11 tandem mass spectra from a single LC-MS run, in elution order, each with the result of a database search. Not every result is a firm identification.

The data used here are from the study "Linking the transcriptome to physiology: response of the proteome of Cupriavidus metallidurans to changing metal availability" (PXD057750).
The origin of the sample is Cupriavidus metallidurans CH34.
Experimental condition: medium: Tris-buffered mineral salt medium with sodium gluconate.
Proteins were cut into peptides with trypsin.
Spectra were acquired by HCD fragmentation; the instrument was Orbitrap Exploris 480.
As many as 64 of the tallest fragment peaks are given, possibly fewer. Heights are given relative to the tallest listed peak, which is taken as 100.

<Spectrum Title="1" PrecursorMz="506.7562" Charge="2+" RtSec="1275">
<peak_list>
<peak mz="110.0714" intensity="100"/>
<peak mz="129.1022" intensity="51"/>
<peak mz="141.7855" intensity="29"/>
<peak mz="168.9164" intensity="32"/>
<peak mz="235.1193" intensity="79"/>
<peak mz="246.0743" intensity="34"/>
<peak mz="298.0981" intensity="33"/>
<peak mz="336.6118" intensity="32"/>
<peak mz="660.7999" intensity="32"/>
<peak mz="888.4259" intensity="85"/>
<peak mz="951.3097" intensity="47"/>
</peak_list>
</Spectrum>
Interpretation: KNHEEEVK (55%)
Neutral mass: 1011.498 Da
Fragment assignments:
| m/z | ion |
|---|---|
| 110.07 | immonium H |
| 129.10 | y1-H2O |

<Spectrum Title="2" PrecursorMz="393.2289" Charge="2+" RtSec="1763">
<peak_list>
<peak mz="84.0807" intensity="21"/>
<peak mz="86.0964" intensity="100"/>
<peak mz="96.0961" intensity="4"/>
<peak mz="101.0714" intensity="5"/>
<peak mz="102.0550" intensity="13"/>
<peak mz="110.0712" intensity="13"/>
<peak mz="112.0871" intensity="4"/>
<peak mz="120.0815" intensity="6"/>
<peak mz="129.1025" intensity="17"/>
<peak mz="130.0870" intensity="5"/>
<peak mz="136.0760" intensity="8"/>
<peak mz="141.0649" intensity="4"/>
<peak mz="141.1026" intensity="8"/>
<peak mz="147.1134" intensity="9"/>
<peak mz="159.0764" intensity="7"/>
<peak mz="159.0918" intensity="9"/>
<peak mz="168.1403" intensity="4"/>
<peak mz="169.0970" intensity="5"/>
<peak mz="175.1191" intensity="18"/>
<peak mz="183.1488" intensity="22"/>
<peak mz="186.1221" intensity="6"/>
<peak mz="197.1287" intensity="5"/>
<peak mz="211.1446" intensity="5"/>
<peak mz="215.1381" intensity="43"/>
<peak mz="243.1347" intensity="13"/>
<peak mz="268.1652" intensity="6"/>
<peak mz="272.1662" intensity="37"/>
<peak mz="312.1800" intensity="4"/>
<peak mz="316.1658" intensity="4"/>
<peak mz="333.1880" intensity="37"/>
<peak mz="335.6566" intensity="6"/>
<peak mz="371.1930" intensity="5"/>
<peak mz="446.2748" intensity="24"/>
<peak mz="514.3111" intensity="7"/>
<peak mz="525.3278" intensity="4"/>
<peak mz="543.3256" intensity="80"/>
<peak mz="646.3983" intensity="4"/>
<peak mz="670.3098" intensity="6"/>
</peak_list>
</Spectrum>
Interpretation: LEPIGTR (70%)
Neutral mass: 784.443 Da
Fragment assignments:
| m/z | ion |
|---|---|
| 86.10 | immonium L/I |
| 543.33 | y5 |
| 215.14 | a2 |
| 333.19 | y3 |
| 272.17 | y5(2+) |
| 446.27 | y4 |
| 183.15 | internal-PI-CO |
| 175.12 | y1 |
| 102.06 | immonium E |
| 243.13 | b2 |
| 159.08 | internal-GT |
| 268.17 | internal-PIG |
| 211.14 | internal-PI |
| 316.17 | y3-NH3 |
| 112.09 | immonium R-NH3 |
| 141.06 | internal-GT-H2O |

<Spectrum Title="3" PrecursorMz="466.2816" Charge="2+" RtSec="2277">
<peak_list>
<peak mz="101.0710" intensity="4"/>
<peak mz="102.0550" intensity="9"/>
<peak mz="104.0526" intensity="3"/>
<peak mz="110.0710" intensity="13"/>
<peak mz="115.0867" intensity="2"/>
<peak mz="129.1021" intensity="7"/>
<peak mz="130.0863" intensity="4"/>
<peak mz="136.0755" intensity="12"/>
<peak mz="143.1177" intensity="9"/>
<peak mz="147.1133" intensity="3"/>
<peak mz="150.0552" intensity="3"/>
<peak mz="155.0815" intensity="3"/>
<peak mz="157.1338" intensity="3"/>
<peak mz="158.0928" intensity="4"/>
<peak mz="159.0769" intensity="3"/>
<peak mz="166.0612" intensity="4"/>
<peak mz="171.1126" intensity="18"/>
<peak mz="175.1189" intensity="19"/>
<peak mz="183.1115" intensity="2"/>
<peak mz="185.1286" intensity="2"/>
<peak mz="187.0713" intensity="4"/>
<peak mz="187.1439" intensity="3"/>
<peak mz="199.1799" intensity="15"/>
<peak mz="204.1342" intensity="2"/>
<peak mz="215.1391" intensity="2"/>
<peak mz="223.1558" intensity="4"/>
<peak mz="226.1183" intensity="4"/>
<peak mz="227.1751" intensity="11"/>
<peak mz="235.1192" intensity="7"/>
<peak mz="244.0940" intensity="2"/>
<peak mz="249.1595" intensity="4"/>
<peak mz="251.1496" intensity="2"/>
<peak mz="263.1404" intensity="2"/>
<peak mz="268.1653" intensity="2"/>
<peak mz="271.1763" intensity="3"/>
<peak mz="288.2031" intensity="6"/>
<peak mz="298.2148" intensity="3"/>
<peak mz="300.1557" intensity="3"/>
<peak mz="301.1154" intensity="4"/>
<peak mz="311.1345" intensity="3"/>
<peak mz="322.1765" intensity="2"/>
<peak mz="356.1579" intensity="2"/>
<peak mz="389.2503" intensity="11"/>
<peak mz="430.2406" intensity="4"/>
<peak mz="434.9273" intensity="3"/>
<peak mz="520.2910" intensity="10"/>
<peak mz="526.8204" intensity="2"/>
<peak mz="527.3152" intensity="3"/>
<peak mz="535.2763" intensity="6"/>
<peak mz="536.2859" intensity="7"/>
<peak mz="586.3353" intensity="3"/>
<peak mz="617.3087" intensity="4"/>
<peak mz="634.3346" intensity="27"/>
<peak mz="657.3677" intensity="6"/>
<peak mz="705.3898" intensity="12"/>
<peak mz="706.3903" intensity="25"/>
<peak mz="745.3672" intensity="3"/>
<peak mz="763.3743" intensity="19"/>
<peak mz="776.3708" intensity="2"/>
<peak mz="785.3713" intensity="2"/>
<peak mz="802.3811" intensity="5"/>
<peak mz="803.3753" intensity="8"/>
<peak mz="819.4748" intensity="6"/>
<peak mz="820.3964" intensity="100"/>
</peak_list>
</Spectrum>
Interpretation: ILAVTTTGR (55%)
Neutral mass: 930.549 Da
Fragment assignments:
| m/z | ion |
|---|---|
| 175.12 | y1 |
| 199.18 | a2 |
| 705.39 | y7 |
| 227.18 | b2 |
| 158.09 | y1-NH3 |
| 298.21 | b3 |
Likely interfering peptide: IGENMTIR (2+, m/z 467.24): b2 171.11, y2 288.20, b3 300.16, y3 389.25, y4 520.29, y5 634.33, y6 763.37, y7 820.40

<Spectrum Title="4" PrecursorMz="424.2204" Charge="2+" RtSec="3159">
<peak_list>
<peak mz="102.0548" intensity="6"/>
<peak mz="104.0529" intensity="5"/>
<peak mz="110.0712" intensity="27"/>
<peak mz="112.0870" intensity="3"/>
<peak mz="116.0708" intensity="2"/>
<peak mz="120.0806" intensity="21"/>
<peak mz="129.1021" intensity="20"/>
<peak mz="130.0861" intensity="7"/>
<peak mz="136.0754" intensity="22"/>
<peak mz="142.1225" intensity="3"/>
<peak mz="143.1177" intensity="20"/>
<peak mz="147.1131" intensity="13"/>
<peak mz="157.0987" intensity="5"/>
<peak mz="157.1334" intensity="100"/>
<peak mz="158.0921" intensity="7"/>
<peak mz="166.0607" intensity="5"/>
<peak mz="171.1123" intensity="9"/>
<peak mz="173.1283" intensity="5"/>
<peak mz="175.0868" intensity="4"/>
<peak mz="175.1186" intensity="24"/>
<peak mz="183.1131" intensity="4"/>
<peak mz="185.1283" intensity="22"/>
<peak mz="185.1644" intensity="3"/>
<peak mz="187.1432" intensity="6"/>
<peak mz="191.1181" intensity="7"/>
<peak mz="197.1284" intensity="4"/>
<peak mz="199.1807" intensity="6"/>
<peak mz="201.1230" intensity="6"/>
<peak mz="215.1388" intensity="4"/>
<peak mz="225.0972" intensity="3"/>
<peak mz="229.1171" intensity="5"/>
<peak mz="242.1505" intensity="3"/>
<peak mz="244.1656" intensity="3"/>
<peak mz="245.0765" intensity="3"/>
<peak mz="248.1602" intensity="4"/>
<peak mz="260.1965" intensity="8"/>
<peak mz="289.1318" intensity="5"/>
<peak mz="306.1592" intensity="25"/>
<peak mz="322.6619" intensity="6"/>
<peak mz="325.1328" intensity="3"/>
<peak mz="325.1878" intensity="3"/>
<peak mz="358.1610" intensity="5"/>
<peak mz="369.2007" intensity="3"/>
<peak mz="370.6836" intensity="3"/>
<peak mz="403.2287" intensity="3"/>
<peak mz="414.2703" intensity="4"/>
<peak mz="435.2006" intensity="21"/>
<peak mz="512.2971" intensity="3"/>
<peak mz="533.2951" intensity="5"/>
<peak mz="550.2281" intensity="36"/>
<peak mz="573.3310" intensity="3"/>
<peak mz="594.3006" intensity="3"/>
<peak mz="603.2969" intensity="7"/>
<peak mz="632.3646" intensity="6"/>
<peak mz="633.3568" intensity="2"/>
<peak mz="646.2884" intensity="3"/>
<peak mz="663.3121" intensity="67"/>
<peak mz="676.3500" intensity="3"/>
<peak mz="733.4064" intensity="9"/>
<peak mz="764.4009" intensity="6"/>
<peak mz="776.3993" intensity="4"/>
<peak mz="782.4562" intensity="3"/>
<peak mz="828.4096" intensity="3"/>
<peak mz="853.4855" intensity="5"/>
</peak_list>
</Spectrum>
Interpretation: ALLDEMR (98%)
Calculated mass: 846.4269 Da; Neutral mass: 846.426 Da; Residues whose order the peaks leave open: none
Fragment assignments:
| m/z | ion |
|---|---|
| 157.13 | a2 |
| 663.31 | y5 |
| 550.23 | y4 |
| 306.16 | y2 |
| 175.12 | y1 |
| 185.13 | b2 |
| 435.20 | y3 |
| 158.09 | y1-NH3 |
| 201.12 | internal-LD-CO |
| 102.05 | immonium E |
| 358.16 | internal-LDE |
| 104.05 | immonium M |
| 229.12 | internal-LD |
| 289.13 | y2-NH3 |
| 776.40 | y6 |
| 112.09 | immonium R-NH3 |
| 245.08 | internal-DE |
| 646.29 | y5-NH3 |

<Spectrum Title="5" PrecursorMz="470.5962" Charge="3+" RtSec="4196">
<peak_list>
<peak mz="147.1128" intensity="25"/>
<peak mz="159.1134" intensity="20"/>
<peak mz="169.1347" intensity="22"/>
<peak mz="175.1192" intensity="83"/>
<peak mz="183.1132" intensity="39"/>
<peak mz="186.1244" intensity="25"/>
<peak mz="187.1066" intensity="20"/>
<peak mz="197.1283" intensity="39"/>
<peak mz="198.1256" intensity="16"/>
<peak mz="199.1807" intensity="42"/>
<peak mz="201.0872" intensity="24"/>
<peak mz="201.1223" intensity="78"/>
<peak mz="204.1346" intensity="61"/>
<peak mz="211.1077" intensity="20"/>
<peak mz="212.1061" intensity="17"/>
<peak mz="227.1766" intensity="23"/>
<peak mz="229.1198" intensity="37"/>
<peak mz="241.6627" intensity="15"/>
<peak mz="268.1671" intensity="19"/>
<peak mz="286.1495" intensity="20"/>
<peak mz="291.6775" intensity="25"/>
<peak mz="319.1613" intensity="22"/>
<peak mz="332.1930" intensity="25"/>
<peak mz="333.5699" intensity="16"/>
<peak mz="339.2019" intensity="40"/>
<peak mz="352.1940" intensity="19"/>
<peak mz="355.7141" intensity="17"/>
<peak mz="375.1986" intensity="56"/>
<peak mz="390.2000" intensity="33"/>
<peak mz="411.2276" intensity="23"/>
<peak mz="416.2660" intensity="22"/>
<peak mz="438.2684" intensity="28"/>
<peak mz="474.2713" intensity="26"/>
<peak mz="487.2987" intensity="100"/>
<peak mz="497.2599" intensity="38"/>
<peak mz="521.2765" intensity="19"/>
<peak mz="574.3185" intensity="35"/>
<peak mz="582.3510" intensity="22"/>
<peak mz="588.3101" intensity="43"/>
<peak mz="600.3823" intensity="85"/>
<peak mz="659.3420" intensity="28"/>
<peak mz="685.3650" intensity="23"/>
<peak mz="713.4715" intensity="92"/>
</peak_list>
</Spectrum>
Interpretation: VPVAAIAEANVAER (95%)
Calculated mass: 1408.7674 Da; Neutral mass: 1408.767 Da; Residues whose order the peaks leave open: V1-P2, V3-A5, I6-E8, A12-E13
Fragment assignments:
| m/z | ion |
|---|---|
| 175.12 | y1 |
| 375.20 | y3 |
| 588.31 | y5 |
| 339.20 | internal-PVAA |
| 197.13 | b2 |
| 438.27 | b5 |
| 659.34 | y6 |
| 474.27 | y4 |
| 169.13 | a2 |
| 286.15 | y2-H2O |
| 268.17 | internal-PVA |

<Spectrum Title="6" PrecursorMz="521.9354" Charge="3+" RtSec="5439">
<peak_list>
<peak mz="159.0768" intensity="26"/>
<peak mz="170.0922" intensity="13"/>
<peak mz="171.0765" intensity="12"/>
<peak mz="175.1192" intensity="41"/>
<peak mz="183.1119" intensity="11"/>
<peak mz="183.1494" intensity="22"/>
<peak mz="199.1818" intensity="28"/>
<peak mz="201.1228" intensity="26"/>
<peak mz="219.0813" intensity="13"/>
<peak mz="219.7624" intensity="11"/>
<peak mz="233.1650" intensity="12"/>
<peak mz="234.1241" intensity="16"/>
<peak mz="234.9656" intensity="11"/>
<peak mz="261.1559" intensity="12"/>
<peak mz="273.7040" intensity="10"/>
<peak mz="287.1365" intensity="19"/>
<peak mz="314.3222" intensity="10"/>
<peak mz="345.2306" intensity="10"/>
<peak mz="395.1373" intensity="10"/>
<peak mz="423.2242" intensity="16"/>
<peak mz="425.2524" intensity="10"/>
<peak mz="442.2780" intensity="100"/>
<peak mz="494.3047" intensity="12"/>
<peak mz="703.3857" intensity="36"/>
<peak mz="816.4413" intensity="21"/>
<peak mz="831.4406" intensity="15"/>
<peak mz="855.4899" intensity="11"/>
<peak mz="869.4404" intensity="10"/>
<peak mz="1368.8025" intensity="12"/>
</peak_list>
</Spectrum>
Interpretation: SAQFLDAQNFPVAR (99%)
Calculated mass: 1562.7841 Da; Neutral mass: 1562.784 Da; Residues whose order the peaks leave open: S1-A2, F4-A7, N9-F10, V12-A13
Fragment assignments:
| m/z | ion |
|---|---|
| 442.28 | y4 |
| 175.12 | y1 |
| 703.39 | y6 |
| 159.08 | b2 |
| 287.14 | b3 |
| 831.44 | y7 |
| 345.23 | y3 |
| 425.25 | y4-NH3 |

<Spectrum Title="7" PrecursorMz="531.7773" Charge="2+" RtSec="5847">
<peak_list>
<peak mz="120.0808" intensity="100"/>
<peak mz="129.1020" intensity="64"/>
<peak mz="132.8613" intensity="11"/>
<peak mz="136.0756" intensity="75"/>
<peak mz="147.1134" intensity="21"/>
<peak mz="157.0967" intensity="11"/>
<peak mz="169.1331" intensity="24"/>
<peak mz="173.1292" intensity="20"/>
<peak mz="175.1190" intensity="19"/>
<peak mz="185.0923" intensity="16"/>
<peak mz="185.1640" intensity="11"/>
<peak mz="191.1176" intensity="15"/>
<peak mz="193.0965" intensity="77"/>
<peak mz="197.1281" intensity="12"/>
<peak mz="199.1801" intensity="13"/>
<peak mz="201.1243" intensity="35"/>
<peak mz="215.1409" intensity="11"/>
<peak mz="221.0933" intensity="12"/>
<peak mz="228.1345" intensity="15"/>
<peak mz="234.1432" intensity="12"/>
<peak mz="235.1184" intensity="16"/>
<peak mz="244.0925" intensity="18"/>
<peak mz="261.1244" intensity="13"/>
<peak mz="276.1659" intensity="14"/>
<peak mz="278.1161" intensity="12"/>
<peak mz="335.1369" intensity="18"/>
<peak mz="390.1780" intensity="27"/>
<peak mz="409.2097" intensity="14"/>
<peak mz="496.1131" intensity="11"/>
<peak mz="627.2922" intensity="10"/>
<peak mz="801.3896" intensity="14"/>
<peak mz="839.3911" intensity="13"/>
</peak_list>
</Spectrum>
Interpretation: unassigned
Neutral mass: 1061.540 Da

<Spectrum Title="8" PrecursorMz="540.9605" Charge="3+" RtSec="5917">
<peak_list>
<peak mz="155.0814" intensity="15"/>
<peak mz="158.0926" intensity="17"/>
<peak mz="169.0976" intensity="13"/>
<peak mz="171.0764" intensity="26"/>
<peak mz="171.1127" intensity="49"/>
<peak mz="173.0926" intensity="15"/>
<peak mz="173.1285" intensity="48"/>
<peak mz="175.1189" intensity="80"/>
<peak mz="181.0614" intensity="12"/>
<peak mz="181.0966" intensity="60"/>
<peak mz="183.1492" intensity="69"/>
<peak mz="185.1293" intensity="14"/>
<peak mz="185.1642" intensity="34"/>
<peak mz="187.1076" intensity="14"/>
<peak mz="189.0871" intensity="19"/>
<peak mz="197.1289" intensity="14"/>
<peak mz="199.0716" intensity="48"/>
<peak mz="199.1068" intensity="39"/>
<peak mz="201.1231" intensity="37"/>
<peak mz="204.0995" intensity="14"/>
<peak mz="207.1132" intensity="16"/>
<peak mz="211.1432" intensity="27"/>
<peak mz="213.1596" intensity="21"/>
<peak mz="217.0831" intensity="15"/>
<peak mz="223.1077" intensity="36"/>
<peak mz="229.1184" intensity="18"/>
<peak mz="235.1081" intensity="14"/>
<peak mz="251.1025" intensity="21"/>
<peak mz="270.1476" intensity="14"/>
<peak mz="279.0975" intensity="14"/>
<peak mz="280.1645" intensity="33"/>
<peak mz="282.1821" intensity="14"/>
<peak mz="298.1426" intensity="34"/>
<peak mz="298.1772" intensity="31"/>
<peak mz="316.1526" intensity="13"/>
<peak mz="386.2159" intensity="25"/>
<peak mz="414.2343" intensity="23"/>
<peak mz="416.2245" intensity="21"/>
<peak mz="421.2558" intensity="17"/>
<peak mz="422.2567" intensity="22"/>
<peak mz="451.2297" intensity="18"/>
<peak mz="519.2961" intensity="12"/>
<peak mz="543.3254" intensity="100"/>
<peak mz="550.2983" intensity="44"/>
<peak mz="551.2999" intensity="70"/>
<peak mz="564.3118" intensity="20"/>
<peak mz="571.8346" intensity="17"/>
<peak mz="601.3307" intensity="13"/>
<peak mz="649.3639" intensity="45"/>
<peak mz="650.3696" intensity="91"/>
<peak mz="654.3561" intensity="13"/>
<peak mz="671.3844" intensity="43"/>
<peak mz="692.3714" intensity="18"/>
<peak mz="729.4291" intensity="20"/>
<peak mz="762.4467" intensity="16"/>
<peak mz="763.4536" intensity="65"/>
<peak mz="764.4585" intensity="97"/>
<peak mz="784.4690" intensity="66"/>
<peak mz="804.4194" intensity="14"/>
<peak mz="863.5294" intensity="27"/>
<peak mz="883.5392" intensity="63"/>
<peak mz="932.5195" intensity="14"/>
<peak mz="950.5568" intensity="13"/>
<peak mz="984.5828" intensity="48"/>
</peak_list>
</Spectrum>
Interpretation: unassigned
Neutral mass: 1619.860 Da

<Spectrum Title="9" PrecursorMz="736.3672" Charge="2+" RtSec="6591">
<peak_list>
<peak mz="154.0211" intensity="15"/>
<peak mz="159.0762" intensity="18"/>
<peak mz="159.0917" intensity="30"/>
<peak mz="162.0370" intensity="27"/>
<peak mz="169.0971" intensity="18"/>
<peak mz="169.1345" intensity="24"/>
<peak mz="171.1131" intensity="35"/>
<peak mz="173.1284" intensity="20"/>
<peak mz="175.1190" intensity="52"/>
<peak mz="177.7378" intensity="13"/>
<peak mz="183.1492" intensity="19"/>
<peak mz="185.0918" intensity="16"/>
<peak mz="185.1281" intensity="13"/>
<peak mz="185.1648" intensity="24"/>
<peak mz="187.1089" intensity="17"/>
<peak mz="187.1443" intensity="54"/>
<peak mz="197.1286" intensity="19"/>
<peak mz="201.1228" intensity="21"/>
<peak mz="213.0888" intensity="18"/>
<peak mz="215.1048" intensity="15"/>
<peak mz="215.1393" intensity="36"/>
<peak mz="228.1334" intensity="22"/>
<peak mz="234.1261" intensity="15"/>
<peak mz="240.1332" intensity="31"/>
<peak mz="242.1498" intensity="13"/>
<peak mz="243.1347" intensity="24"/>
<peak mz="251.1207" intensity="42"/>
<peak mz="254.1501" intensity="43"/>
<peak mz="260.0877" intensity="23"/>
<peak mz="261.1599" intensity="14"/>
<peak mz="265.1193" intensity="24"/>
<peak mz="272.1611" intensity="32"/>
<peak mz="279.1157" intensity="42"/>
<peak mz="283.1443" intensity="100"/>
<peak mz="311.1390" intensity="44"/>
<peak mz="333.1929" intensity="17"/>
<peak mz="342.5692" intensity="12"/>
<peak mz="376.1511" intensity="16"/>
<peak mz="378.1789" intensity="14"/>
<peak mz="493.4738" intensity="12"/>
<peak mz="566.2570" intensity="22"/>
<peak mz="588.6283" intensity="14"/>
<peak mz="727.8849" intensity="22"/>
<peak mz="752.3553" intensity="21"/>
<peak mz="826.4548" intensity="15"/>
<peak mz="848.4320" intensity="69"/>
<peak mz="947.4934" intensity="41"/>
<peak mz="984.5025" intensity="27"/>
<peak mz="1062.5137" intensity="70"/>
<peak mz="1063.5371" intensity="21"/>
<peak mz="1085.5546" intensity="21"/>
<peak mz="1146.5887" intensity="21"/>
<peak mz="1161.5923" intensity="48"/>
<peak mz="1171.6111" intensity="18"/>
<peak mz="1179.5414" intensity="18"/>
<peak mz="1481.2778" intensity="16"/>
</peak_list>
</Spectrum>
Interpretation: FYVDVLGC[+57.0215]TIER (90%)
Calculated mass: 1470.7177 Da; Neutral mass: 1470.720 Da; Residues whose order the peaks leave open: F1-Y2, L6-E11
Fragment assignments:
| m/z | ion |
|---|---|
| 283.14 | a2 |
| 1062.51 | y9 |
| 848.43 | y7 |
| 175.12 | y1 |
| 1161.59 | y10 |
| 311.14 | b2 |
| 947.49 | y8 |

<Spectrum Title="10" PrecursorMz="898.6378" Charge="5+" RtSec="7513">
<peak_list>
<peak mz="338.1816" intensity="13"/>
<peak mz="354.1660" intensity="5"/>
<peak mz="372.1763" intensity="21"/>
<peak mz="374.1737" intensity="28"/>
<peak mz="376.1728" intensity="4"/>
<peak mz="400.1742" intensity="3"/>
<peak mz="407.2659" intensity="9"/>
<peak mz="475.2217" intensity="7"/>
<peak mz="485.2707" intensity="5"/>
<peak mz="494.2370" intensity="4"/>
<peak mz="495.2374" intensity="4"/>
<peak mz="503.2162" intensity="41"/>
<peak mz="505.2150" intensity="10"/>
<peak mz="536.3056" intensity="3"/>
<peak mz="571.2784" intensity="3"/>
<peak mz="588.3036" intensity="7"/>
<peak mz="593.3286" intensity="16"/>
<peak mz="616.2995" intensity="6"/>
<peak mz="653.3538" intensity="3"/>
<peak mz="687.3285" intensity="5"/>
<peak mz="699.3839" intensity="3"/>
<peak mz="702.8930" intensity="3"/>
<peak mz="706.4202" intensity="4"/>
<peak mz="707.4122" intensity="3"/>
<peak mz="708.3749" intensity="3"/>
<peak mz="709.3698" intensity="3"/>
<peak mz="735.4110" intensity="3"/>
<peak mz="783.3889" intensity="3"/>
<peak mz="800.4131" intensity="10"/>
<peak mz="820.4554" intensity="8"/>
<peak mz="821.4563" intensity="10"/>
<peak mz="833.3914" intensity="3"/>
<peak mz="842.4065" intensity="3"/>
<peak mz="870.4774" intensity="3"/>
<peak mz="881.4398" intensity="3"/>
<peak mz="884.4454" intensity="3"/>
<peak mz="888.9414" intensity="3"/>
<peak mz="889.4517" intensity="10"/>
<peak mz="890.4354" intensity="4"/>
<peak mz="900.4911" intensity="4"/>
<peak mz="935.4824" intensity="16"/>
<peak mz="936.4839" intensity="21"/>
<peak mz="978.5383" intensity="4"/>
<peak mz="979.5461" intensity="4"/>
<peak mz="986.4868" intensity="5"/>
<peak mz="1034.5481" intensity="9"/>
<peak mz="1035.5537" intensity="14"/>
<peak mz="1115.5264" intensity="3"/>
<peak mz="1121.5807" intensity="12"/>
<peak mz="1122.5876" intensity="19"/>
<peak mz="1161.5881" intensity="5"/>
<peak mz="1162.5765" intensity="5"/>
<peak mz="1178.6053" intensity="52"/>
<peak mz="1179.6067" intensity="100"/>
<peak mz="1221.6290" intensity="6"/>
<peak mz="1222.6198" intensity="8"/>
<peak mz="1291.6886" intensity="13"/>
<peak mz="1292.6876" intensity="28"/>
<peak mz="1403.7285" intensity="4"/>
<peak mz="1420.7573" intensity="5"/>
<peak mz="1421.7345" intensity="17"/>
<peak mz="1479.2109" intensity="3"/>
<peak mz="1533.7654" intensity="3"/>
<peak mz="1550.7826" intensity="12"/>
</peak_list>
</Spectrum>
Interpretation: unassigned
Neutral mass: 4488.153 Da
Several fragments fit a peptide of similar m/z: MLEEIGSVDNIGEFIK (2+, m/z 897.45): b3 374.17, y3 407.27, b4 503.22, y4 536.31, y5 593.33, b5 616.30, y7 820.46, y8 935.48, y9 1034.55, y10 1121.58, y11 1178.61, y12 1291.69

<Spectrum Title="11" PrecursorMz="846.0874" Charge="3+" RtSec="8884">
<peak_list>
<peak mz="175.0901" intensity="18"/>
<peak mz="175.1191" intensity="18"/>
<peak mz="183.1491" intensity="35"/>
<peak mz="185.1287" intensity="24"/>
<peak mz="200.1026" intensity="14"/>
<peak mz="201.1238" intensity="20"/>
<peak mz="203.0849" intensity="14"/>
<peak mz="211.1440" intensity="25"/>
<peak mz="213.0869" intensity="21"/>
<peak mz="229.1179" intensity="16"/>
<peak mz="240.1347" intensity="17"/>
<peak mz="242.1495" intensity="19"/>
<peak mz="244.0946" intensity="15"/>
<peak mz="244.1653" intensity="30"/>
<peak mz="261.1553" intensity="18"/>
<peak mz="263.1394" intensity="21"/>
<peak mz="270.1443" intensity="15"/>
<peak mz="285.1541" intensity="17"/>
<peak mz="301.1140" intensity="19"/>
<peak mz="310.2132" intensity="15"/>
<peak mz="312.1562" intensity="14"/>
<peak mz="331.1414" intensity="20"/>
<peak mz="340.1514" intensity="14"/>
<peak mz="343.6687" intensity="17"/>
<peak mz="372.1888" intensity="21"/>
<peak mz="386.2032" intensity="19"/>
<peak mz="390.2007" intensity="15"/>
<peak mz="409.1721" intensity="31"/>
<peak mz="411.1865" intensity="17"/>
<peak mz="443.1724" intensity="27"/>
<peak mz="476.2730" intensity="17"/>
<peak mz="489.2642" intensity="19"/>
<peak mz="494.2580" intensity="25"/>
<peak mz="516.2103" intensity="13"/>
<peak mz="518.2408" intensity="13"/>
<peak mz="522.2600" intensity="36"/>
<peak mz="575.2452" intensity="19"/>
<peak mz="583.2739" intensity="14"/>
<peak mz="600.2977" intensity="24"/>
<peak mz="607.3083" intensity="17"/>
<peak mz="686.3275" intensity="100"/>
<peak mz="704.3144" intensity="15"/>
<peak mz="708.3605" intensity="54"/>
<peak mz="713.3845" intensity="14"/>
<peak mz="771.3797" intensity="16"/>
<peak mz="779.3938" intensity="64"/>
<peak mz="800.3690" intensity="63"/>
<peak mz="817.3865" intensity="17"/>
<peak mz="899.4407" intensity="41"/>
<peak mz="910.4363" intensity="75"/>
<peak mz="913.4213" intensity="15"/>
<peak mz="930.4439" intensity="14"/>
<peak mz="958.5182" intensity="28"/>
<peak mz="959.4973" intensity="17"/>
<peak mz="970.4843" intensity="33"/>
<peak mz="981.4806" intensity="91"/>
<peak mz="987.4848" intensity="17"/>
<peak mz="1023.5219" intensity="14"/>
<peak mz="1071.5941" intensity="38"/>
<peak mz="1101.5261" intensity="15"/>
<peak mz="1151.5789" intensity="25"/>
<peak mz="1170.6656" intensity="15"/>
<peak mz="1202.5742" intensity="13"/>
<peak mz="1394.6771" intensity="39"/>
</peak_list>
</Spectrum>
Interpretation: no reliable match
Neutral mass: 2535.240 Da